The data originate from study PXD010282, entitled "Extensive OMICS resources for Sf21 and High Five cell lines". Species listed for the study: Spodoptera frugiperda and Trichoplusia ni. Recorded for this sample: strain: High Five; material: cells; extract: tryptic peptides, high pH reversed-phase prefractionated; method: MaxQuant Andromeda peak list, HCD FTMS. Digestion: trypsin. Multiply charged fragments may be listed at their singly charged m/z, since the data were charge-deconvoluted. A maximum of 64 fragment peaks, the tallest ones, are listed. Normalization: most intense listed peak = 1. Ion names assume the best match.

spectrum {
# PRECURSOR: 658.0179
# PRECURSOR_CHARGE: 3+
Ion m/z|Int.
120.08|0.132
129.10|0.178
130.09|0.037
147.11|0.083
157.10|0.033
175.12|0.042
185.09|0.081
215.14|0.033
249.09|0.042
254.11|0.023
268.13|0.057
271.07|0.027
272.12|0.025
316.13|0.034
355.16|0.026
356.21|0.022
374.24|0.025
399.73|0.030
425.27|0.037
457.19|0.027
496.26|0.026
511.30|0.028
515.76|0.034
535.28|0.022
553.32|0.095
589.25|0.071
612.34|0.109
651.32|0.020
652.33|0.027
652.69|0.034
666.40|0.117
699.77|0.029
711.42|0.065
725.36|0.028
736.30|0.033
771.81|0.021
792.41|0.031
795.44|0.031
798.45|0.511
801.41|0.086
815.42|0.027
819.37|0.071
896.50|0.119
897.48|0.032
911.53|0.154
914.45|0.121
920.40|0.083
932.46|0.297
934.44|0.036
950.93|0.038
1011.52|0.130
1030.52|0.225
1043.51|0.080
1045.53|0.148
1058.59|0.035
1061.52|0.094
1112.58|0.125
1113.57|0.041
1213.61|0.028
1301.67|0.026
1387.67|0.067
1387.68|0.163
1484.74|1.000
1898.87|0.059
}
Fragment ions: 120.08 -> imm F | 129.10 -> y1-H2O | 130.09 -> y1-NH3 | 147.11 -> y1 | 215.14 -> a2 | 356.21 -> y6++ | 374.24 -> y3 | 399.73 -> y7++ | 457.19 -> internal PETE | 511.30 -> y4 | 612.34 -> y5 | 652.33 -> parent-NH3+++ | 711.42 -> y6 | 792.41 -> y14-H2O++ | 798.45 -> y7 | 801.41 -> y14++ | 911.53 -> y8 | 914.45 -> b8 | 1043.51 -> b9-H2O | 1058.59 -> y9 | 1061.52 -> b9
Putative peptide: ELKPETESFISVTHINK, 99%
Molecular formula: C88H142N22O29 | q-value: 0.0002 | Protein: Uncharacterized protein LOC113502786 isoform X1 (LOC113502786, A0A7E5WHV9) | Position in protein: 764-780 | Precursor neutral mass: 1971.032 Da | Order taken from the database: E1-K3, P4-S8, I15-N16